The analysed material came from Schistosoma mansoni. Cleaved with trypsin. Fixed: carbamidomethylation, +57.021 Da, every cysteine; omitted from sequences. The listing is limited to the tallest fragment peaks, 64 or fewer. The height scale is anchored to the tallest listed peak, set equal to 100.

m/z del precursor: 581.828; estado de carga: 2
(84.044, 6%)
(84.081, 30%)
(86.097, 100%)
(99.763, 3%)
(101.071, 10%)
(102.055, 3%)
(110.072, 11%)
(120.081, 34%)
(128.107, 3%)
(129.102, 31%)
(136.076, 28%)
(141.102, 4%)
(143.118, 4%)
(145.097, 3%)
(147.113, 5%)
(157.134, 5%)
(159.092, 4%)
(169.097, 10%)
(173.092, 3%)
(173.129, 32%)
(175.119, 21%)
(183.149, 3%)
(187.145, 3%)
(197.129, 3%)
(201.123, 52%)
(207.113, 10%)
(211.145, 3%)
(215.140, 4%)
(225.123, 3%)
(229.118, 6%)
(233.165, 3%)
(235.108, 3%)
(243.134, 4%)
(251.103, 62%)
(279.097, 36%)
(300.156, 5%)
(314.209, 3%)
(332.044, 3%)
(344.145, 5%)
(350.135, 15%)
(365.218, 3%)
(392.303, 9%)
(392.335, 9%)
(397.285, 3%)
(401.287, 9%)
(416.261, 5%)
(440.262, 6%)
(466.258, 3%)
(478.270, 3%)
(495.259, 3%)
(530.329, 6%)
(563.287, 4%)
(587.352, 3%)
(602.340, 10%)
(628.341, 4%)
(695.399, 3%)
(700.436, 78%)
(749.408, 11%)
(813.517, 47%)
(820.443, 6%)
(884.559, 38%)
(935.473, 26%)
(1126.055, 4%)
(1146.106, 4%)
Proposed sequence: DYALGLELIR 99%
Chemical formula: C53H87N13O16
Cleavages seen: 6 of 9
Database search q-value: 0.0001
From protein: Calpain catalytic domain-containing protein (A0A5K4EZZ4)
Residues: 740-749
Stretches of unproven order: D1-Y2, G5-L6
Annotated peaks:
(84.044, 6%) imm E-H2O
(84.081, 30%) ?
(86.097, 100%) imm L/I
(99.763, 3%) ?
(101.071, 10%) ?
(102.055, 3%) imm E
(110.072, 11%) ?
(120.081, 34%) ?
(128.107, 3%) ?
(129.102, 31%) ?
(136.076, 28%) imm Y
(141.102, 4%) ?
(143.118, 4%) ?
(145.097, 3%) ?
(147.113, 5%) ?
(157.134, 5%) ?
(159.092, 4%) ?
(169.097, 10%) ?
(173.092, 3%) ?
(173.129, 32%) ?
(175.119, 21%) y1+
(183.149, 3%) ?
(187.145, 3%) ?
(197.129, 3%) ?
(201.123, 52%) ?
(207.113, 10%) int YA-CO
(211.145, 3%) ?
(215.140, 4%) int LE-CO
(225.123, 3%) int LE-H2O
(229.118, 6%) ?
(233.165, 3%) ?
(235.108, 3%) int YA
(243.134, 4%) int LE
(251.103, 62%) a2+
(279.097, 36%) b2+
(300.156, 5%) int GLE
(314.209, 3%) ?
(332.044, 3%) ?
(344.145, 5%) ?
(350.135, 15%) b3+
(365.218, 3%) ?
(392.303, 9%) ?
(392.335, 9%) ?
(397.285, 3%) ?
(401.287, 9%) y3+
(416.261, 5%) ?
(440.262, 6%) ?
(466.258, 3%) ?
(478.270, 3%) ?
(495.259, 3%) ?
(530.329, 6%) y4+
(563.287, 4%) ?
(587.352, 3%) ?
(602.340, 10%) ?
(628.341, 4%) ?
(695.399, 3%) ?
(700.436, 78%) y6+
(749.408, 11%) ?
(813.517, 47%) y7+
(820.443, 6%) ?
(884.559, 38%) y8+
(935.473, 26%) ?
(1126.055, 4%) ?
(1146.106, 4%) ?
Probably co-isolated: DIDAFWLQR [z=2] - b2+ 229.118, b3+ 344.145, y3+ 416.261, y4+ 602.340, y5+ 749.408, y6+ 820.443, y7+ 935.473